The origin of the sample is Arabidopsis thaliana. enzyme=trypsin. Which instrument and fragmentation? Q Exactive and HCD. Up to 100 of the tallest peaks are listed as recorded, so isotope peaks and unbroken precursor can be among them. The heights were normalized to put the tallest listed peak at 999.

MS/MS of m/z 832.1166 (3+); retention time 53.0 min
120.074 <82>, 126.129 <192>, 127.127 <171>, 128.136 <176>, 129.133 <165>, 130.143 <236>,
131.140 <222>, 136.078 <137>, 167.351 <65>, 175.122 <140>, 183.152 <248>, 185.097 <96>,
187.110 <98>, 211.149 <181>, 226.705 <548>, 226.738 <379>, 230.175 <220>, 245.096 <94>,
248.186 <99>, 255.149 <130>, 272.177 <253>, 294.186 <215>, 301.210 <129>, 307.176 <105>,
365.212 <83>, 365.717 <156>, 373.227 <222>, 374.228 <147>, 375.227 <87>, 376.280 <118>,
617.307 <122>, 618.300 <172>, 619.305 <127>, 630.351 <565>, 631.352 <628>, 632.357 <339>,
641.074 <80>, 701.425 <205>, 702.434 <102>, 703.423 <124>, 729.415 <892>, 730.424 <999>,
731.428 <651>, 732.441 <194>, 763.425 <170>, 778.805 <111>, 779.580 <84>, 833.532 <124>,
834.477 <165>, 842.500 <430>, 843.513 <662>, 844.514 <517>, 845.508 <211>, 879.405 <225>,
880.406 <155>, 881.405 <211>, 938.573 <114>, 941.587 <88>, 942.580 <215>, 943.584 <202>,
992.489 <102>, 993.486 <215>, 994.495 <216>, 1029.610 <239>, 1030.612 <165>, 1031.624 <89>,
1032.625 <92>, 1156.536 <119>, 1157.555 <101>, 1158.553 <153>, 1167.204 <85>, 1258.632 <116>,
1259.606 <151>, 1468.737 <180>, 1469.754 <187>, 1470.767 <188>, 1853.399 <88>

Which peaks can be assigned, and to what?
126.129 → reporter
127.127 → reporter
128.136 → reporter
129.133 → reporter
130.143 → reporter
131.140 → reporter
136.078 → imm Y
175.122 → y1
187.110 → y3^2
230.175 → tag ion
255.149 → y2-NH3
272.177 → y2
301.210 → b1
373.227 → y3
617.307 → y5
630.351 → b6
701.425 → a7
702.434 → a7+i
729.415 → b7
842.500 → b8
879.405 → y7
880.406 → y7+i
941.587 → b9
992.489 → y8

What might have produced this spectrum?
{"[TMT6plex]-AAGGSGVLVSPLTYIFDEDTPR": "near certain, 99%"}

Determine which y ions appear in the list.
y1, y2, y3, y5, y7 and y8.

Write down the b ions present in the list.
b1, b6, b7, b8 and b9.

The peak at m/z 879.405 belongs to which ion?
The ion observed at m/z 879.405 is y7. It represents the last 7 residues (FDEDTPR), charge 1+.

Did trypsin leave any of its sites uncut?
No missed sites.